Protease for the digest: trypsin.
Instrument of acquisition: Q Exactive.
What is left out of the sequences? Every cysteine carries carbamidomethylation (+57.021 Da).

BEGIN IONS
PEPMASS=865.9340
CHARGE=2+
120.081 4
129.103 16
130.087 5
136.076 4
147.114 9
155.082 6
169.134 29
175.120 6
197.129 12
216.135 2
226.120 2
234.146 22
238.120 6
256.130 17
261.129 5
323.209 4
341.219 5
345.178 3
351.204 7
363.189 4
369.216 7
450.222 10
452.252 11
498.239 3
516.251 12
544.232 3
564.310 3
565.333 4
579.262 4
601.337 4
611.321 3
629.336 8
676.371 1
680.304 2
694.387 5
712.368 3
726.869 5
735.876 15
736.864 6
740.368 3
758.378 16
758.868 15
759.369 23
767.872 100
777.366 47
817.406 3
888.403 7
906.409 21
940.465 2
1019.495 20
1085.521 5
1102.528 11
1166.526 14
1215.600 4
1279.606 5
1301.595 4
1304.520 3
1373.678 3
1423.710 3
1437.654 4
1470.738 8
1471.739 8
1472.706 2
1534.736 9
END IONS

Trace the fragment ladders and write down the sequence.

The precursor ion (m/z 865.9340, charge 2+) has a neutral mass of 1729.853 Da.

Reading from the C-terminal end, the y series starts at water plus a proton (19.018):
y1 147.114: +128.096 = K
y2 234.146: +87.032 = S
y3 363.189: +129.043 = E
y4 450.222: +87.033 = S
y5 579.262: +129.040 = E
y6 680.304: +101.042 = T
y7 777.366: +97.062 = P
y8 906.409: +129.043 = E
y9 1019.495: +113.086 = L/I
y10 1166.526: +147.031 = M(+15.99)
y11 1279.606: +113.080 = L/I
y? 1534.736: +255.130 = a gap, left open
MH+ - last y ion: 196.12 = perhaps P + V (order unknown)

b fragments, read from the N-terminus, starting with one proton (1.007):
b2 197.129: +196.122 = perhaps P + V (order unknown)
b4 351.204: +154.075 = perhaps G + P (order unknown)
b5 452.252: +101.048 = T
b6 565.333: +113.081 = L/I
b7 712.368: +147.035 = M(+15.99)

That gives (196.122 Da)(154.075 Da)TLM(ox)LEPTESESK; these steps do not settle the rest. L = Leu or Ile.

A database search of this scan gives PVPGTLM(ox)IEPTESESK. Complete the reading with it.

Gap 196.122 -> PV (196.121)
Gap 154.075 -> PG (154.074)
The peptide's calculated mass is 1729.844 Da.

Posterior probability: 0.99
Annotation: 147.114 [y1+]; 234.146 [y2+]; 363.189 [y3+]; 450.222 [y4+]; 579.262 [y5+]; 680.304 [y6+]; 777.366 [y7+]; 906.409 [y8+]; 1019.495 [y9+]; 1166.526 [y10+]; 1279.606 [y11+]; 1534.736 [y14+]; 767.872 [y14++]; 817.406 [y15++]; 197.129 [b2+]; 351.204 [b4+]; 452.252 [b5+]; 565.333 [b6+]; 712.368 [b7+]; 129.103 [y1-H2O+]; 130.087 [y1-NH3+]; 216.135 [y2-H2O+]; 345.178 [y3-H2O+]; 888.403 [y8-H2O+]; 1102.528 [y10-CH4SO+]; 1373.678 [y13-CH4SO+]; 1470.738 [y14-CH4SO+]; 735.876 [y14-CH4SO++]; 758.868 [y14-H2O++]; 169.134 [a2+]; 323.209 [a4+]; 155.082 [int(PG)]; 238.120 [int(PGT-H2O)]; 256.130 [int(PGT)]; 261.129 [int(LM(ox))]; 369.216 [int(PGTL)]; 516.251 [int(PGTLM(ox))]; 629.336 [int(PGTLM(ox)I)]; 759.369 [y14-H2O++ iso1]; 1471.739 [y14-CH4SO+ iso1]